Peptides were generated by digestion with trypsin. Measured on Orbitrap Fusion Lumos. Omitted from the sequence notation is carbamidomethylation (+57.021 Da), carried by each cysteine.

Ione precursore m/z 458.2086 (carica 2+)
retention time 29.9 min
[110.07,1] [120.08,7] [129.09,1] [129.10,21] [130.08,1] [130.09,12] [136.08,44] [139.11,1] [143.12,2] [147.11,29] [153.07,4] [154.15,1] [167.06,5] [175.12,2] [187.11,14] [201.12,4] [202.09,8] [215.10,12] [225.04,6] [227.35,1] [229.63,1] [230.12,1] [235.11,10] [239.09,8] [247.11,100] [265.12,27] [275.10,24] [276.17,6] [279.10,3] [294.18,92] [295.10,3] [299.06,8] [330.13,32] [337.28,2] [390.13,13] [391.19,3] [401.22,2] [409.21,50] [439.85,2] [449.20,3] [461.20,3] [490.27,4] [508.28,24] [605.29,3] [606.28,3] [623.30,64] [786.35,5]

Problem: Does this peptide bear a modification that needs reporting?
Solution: No, nothing to report.

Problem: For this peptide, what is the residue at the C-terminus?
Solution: Lysine (K)

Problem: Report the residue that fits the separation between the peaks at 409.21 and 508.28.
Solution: The observed gap, 99.07, agrees with the residue mass of valine (V), 99.07.

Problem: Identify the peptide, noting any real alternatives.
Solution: EYDVDFK
Confidence in the match: 99%

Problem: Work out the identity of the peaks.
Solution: 294.18 [y(2)]; 623.30 [y(5)]; 409.21 [y(3)]; 136.08 [imm. Y]; 330.13 [int DVD]; 147.11 [y(1)]; 265.12 [a(2)]; 275.10 [b(2)-H2O]; 508.28 [y(4)]; 129.10 [y(1)-H2O]; 187.11 [int DV-CO]; 390.13 [b(3)-H2O]; 130.09 [y(1)-NH3]; 215.10 [int DV]; 120.08 [imm. F]; 276.17 [y(2)-H2O]; 786.35 [y(6)]; 490.27 [y(4)-H2O]; 391.19 [y(3)-H2O]; 449.20 [precursor-H2O++]; 279.10 [int YD]; 606.28 [y(5)-NH3]; 605.29 [y(5)-H2O]

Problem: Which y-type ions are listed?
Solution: y1, y2, y3, y4, y5 and y6.

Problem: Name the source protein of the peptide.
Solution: Foldase protein PrsA (prsA, P60747), residues 282 to 288.

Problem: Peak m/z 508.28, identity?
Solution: The ion observed at m/z 508.28 is y(4). It represents the last 4 residues (VDFK), charge 1+.

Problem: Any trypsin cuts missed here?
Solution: Missed cleavages: none.